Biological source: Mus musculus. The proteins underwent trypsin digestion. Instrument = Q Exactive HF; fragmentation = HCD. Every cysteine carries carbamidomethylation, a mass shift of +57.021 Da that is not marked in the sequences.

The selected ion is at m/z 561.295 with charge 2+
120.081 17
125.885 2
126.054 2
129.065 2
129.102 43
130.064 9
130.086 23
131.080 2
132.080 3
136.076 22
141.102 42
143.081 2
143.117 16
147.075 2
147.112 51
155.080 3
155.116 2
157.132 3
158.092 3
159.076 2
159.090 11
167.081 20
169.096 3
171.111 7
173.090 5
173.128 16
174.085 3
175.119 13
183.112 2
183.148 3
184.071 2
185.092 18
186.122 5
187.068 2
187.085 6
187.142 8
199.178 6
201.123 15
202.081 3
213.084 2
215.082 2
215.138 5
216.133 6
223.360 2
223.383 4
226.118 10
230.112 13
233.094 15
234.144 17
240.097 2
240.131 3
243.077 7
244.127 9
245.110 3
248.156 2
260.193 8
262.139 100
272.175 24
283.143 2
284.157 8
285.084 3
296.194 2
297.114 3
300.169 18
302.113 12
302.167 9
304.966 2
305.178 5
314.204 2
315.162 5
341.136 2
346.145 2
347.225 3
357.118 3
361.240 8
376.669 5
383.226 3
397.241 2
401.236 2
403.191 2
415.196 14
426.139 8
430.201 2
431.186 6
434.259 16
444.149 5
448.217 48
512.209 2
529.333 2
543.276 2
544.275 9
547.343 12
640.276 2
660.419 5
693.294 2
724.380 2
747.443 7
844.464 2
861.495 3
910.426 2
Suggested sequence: EMNSIISLSK, probability 0.99
PTMs: none; Chemical formula: C47H84N12O17S; Theoretical neutral mass: 1120.5798 Da; Residues the ladder does not order: E1-M2
Marked peaks: y1 (147.11); y1-H2O (129.10); y1-NH3 (130.09); y2 (234.14); y4 (434.26); a2 (233.09); y5 (547.34); b2-H2O (243.08); y7 (747.44); y2-H2O (216.13); y6 (660.42); b4-H2O (444.15); y8 (861.50); y3 (347.23); b3-H2O (357.12); y5-H2O (529.33); y8-NH3 (844.46)